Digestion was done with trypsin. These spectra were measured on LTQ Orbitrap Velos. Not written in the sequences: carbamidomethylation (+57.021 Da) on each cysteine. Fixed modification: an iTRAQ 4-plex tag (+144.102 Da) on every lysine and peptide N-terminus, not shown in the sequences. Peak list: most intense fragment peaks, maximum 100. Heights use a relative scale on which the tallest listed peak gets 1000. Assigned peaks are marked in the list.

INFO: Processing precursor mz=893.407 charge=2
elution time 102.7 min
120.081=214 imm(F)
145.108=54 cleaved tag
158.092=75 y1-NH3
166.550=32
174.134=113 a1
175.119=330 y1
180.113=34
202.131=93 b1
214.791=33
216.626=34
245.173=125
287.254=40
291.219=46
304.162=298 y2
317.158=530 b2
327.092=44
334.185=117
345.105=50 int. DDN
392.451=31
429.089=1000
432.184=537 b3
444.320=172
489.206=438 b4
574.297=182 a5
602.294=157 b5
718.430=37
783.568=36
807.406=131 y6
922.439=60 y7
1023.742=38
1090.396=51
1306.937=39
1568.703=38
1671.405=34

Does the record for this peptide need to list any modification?
No.

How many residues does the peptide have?
14 residues in total.

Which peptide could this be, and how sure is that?
1. GDDGIFDDNFIEER: high, 99%